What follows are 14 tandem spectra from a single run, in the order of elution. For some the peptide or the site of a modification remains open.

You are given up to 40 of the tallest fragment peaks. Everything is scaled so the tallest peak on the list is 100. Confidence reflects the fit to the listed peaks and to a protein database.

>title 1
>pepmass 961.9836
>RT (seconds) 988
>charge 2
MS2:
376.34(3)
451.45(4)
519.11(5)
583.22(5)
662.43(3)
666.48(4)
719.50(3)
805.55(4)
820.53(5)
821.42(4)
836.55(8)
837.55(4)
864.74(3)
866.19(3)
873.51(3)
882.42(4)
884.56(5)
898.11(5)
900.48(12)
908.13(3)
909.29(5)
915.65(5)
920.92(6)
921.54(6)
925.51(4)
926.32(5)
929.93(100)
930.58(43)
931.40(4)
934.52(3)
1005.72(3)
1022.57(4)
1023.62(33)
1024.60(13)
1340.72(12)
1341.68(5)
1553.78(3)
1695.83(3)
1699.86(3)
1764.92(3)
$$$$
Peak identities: y1 +K[iTRAQ8plex] = 451.45, y3 +SQ = 666.48, y6 +PPY = 1023.62, y9 +STE = 1340.72, b2 +[iTRAQ8plex]-M[Dioxidation]D = 583.22, b5 +STE = 900.48, y6-H2O = 1005.72, y10-H2O 2+ = 719.50, b5-H2O = 882.42, y6 isotope = 1024.60, y9 isotope = 1341.68
Interpretation: [iTRAQ8plex]-M[Dioxidation]DSTEPPYSQK[iTRAQ8plex]
Confidence: 90%
Matched intensity: 28%
Order not fixed by the main ion series: M1-D2, S3-E5, P6-Y8, S9-Q10

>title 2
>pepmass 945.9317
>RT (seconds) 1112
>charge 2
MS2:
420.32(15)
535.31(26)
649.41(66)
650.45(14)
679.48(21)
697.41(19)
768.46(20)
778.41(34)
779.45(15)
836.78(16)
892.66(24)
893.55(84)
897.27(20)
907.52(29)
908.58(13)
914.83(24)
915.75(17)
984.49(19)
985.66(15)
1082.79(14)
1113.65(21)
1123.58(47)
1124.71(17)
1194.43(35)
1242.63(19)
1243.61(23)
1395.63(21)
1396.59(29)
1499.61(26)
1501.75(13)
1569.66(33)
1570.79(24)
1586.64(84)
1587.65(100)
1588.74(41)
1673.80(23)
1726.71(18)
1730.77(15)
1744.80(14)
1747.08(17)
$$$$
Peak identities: y7 = 649.41, y8 +E = 778.41, y9 +E = 907.52, y11 +SE = 1123.58, y12 +A = 1194.43, y14 +SW[Dioxidation] = 1499.61, b3 +[iTRAQ8plex]-SSW[Dioxidation] = 697.41, b4 +A = 768.46, b6 +SE = 984.49, b7 +E = 1113.65, b8 +E = 1242.63, y13-NH3 = 1395.63, b3-H2O = 679.48, y7 isotope = 650.45, y8 isotope = 779.45, y9 isotope = 908.58, b6 isotope = 985.66, y11 isotope = 1124.71
Interpretation: [iTRAQ8plex]-SSW[Dioxidation]ASEEEGSSAATR
Confidence: 40%

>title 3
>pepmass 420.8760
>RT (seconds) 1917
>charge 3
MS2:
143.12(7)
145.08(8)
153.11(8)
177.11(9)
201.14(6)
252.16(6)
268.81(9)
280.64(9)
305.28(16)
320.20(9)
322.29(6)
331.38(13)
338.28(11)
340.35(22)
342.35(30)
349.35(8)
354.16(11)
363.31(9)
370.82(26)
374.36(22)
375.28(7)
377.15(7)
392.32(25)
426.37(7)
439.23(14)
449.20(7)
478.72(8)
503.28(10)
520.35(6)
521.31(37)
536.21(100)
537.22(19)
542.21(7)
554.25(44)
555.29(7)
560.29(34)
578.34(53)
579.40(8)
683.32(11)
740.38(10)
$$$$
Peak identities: y2 +YR = 338.28, y3 +T = 439.23, y4 +D = 554.25, b1 +[iTRAQ8plex]-S = 392.32, b2 +E[Dehydrated] = 503.28, b2 2+ = 252.16, b3 +G = 560.29, b3 2+ = 280.64, b4 2+ +F = 354.16, y2-H2O = 320.20, y4-H2O 2+ = 268.81, y5-H2O = 683.32, y5-H2O 2+ = 342.35, y6-H2O = 740.38, y6-H2O 2+ = 370.82, y7-H2O 2+ = 426.37, b3-H2O = 542.21, y4 isotope = 555.29
Interpretation: [iTRAQ8plex]-SE[Dehydrated]GFDTYR
Confidence: 30%
Not ruled out: [iTRAQ8plex]-S[Dehydrated]EGFDTYR, 30%; [iTRAQ8plex]-SEGFD[Dehydrated]TYR, 20%

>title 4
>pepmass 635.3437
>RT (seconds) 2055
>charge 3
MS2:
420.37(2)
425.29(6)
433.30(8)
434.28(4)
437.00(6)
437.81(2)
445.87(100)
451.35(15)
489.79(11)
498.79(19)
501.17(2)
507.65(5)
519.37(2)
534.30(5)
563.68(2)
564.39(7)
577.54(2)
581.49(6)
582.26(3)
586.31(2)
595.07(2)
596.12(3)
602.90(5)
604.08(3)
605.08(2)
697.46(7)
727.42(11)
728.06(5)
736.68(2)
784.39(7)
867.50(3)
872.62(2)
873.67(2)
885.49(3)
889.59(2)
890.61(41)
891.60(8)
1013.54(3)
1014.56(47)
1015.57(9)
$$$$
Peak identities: y1 +K[iTRAQ8plex] = 451.35, y2 +L = 564.39, y5 +PNN[Deamidated] = 890.61, y5 2+ = 445.87, b1 +[iTRAQ8plex]-Q = 433.30, b2 +T = 534.30, b3 +Y = 697.46, b4 +S = 784.39, b5 +T = 885.49, b6 +E = 1014.56, b5-H2O = 867.50, b6-H2O 2+ = 498.79, b10 2+ or y10-H2O 2+ = 727.42, y5 isotope = 891.60, b6 isotope = 1015.57
Interpretation: [iTRAQ8plex]-QTYSTEPNN[Deamidated]LK[iTRAQ8plex]
Confidence: 50%
Not ruled out: [iTRAQ8plex]-QTYSTEPN[Deamidated]NLK[iTRAQ8plex], 45%

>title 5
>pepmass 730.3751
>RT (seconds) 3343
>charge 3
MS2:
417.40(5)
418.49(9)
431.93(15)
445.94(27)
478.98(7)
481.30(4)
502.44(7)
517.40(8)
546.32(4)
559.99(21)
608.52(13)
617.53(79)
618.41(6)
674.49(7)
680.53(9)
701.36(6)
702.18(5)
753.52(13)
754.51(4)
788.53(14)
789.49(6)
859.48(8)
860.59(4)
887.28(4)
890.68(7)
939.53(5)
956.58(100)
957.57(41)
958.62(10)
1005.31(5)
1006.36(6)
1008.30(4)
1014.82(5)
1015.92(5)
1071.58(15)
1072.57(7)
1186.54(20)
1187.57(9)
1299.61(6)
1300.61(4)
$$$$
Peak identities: y3 +IER = 417.40, y4 +E = 546.32, y5 +Q = 674.49, y6 +N = 788.53, y7 +A = 859.48, y8 +P = 956.58, y8 2+ = 478.98, y9 +D = 1071.58, y10 +D = 1186.54, y11 +L = 1299.61, b1 +[iTRAQ8plex]-I = 418.49, b2 +V = 517.40, b3 +Y = 680.53, b5 +GH[Oxidation] = 890.68, b5 2+ = 445.94, b6 2+ +L = 502.44, b7 2+ +D = 559.99, b8 2+ +D = 617.53, b13 2+ = 887.28, b15 2+ +IE = 1008.30, y8-NH3 = 939.53, b8-H2O 2+ = 608.52, y6 isotope = 789.49, y7 isotope = 860.59, y8 isotope = 957.57, y9 isotope = 1072.57, y10 isotope = 1187.57, y11 isotope = 1300.61
Interpretation: [iTRAQ8plex]-IVYGH[Oxidation]LDDPANQEIER
Confidence: 55%

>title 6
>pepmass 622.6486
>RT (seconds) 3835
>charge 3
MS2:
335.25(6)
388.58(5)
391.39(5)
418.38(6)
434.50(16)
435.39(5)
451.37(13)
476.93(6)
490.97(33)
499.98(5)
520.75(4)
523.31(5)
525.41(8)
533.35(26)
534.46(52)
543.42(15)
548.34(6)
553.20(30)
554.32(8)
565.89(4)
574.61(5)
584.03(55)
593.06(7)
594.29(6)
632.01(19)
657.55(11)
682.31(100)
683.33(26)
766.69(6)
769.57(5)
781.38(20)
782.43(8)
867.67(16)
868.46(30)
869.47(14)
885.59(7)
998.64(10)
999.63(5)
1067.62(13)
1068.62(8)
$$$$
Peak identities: y2 +C[Carbamidomethyl]R = 335.25, y3 +W[Dioxidation] = 553.20, y4 +E = 682.31, y5 +V = 781.38, y5 2+ = 391.39, y6 +S = 868.46, y10 2+ = 632.01, b1 +[iTRAQ8plex]-I = 418.38, b2 +D = 533.35, b6 = 885.59, b7 +I = 998.64, b7 2+ = 499.98, b8 2+ +S = 543.42, b9 2+ +V = 593.06, b10 2+ +E = 657.55, b11 2+ +W[Dioxidation] = 766.69, b8-H2O = 1067.62, b6-H2O 2+ or y6 2+ = 434.50, b7-H2O 2+ or y7 2+ = 490.97, b8-H2O 2+ or y8 2+ = 534.46, y3 isotope = 554.32, y4 isotope = 683.33, y5 isotope = 782.43, y6 isotope = 869.47, b7 isotope = 999.63
Interpretation: [iTRAQ8plex]-IDAPPSISVEW[Dioxidation]C[Carbamidomethyl]R
Confidence: 90%
Matched intensity: 76%
Order not fixed by the main ion series: P4-S6, C12-R13

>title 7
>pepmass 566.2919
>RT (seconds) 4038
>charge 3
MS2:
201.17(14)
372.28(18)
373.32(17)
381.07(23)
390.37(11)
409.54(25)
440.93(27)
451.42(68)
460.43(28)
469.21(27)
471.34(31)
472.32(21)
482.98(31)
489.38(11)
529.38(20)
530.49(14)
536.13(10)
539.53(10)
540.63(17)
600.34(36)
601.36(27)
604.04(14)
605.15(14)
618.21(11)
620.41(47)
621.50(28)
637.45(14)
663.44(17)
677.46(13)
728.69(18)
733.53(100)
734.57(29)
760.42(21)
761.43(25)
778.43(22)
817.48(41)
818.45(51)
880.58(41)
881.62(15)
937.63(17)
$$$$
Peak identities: no ion series assigned
Interpretation: unassigned

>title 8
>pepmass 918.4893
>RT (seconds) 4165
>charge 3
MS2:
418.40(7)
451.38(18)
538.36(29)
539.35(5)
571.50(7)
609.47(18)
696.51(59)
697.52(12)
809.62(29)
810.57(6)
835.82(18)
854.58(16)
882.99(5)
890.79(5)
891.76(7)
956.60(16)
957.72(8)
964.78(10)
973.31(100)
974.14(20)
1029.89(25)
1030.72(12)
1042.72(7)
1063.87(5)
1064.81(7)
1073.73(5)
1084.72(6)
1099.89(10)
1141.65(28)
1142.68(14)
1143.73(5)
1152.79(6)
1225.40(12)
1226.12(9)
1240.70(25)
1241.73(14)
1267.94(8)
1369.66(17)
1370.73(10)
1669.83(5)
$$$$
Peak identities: y1 +K[iTRAQ8plex] = 451.38, y2 +S = 538.36, y3 +A = 609.47, y4 +S = 696.51, y5 +I = 809.62, y6 +F = 956.60, y7 +Q = 1084.72, b1 +[iTRAQ8plex]-L = 418.40, b7 = 1042.72, b8 +V = 1141.65, b8 2+ = 571.50, b9 +V = 1240.70, b10 +E = 1369.66, b13 +GNE = 1669.83, b13 2+ = 835.82, b15 2+ +QF = 973.31, b16 2+ +I = 1029.89, y2 isotope = 539.35, y4 isotope = 697.52, y5 isotope = 810.57, y6 isotope = 957.72, b8 isotope = 1142.68, b9 isotope = 1241.73, b10 isotope = 1370.73
Interpretation: [iTRAQ8plex]-LGED[Dehydrated]NINVVEGNEQFISASK[iTRAQ8plex]
Confidence: 65%
Not ruled out: [iTRAQ8plex]-LGE[Dehydrated]DNINVVEGNEQFISASK[iTRAQ8plex], 25%

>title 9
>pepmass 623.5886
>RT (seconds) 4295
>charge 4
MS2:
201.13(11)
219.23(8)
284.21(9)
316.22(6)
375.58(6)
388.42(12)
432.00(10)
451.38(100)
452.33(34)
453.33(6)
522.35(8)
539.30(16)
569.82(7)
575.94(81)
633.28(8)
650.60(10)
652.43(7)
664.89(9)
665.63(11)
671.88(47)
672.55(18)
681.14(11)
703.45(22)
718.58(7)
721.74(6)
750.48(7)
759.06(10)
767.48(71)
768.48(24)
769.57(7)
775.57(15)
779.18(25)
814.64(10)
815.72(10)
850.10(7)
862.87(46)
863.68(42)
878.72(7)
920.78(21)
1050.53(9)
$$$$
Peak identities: y1 +K[iTRAQ8plex] = 451.38, y2 +A = 522.35, y4 +LT[Dehydrated] = 718.58, y5 +G = 775.57, y5 2+ = 388.42, y6 2+ +S = 432.00, y10 2+ = 664.89, y11 2+ +L = 721.74, y12 2+ +D = 779.18, y13 2+ +A = 814.64, y14 2+ +P = 862.87, y14 3+ = 575.94, y15 2+ +D = 920.78, y17 3+ +SL = 681.14, b2 +[iTRAQ8plex]-M[Oxidation]S = 539.30, b3 +L = 652.43, b4 +D = 767.48, b7 +PAD = 1050.53, b9 2+ +LT = 633.28, b11 2+ +HD = 759.06, b12 2+ +I = 815.72, b13-H2O 2+ = 850.10, b14-H2O 2+ = 878.72, b4 isotope = 768.48
Interpretation: [iTRAQ8plex]-M[Oxidation]SLDPADLTHDISGLT[Dehydrated]AK[iTRAQ8plex]
Confidence: 70%
Not ruled out: [iTRAQ8plex]-M[Oxidation]SLDPADLTHDIS[Dehydrated]GLTAK[iTRAQ8plex], 10%

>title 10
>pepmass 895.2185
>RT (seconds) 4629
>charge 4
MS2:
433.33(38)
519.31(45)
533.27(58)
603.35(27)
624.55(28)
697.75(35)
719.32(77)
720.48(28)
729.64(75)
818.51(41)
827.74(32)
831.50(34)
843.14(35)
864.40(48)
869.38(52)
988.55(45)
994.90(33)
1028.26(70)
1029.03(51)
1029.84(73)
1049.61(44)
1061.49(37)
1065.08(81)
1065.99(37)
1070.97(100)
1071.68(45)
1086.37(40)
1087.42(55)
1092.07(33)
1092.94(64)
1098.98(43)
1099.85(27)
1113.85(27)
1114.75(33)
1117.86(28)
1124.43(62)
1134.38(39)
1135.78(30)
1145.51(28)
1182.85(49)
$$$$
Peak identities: no ion series assigned
Interpretation: unidentified

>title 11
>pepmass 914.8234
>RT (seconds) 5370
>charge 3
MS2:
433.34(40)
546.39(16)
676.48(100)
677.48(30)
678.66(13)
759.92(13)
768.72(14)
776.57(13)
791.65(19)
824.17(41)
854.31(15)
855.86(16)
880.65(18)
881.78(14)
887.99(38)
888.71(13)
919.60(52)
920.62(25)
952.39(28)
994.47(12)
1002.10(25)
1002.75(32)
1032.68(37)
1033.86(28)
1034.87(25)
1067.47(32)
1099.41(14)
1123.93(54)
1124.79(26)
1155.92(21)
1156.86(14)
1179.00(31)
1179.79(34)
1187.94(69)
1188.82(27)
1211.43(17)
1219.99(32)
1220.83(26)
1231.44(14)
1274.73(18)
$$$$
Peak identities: no ion series assigned
Interpretation: unassigned

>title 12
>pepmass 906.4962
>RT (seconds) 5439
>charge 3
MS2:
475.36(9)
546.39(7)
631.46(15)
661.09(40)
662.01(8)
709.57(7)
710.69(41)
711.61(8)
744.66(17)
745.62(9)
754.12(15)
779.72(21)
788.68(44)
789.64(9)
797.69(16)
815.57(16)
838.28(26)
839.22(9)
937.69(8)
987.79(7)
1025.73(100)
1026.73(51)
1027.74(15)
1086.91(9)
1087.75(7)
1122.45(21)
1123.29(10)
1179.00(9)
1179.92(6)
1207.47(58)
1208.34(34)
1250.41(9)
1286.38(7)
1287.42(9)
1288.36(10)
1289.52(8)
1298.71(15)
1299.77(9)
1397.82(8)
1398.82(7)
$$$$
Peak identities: no ion series assigned
Interpretation: no peptide assigned

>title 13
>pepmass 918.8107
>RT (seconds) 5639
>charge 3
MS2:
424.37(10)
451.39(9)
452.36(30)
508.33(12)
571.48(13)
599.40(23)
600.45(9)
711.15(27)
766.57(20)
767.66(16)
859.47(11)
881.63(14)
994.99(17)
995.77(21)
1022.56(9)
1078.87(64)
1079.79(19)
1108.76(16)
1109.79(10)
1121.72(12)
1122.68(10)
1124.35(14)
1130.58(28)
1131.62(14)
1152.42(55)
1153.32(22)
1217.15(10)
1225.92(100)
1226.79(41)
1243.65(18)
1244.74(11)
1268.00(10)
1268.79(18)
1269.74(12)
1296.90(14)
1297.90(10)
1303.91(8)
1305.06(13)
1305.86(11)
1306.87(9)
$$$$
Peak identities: no ion series assigned
Interpretation: no confident match

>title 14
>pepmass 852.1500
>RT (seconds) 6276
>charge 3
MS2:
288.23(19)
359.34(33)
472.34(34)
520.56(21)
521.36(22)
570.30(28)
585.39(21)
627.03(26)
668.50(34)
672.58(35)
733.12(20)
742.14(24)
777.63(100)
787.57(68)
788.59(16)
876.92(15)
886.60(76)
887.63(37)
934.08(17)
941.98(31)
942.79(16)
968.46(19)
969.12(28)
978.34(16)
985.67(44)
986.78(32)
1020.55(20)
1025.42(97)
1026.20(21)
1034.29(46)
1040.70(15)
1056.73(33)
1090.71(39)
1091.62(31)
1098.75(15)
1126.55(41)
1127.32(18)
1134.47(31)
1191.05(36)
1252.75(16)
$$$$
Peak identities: no ion series assigned
Interpretation: no peptide assigned

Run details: The sample was obtained from Rattus rattus. Experimental condition: material: INS-1E insulinoma cells; strain: INS-1E. The protein sample was treated with trypsin for digestion. Note that the data were acquired on LTQ Orbitrap Velos with CID fragmentation. MS2 resolution: low (0.5 m/z tolerance).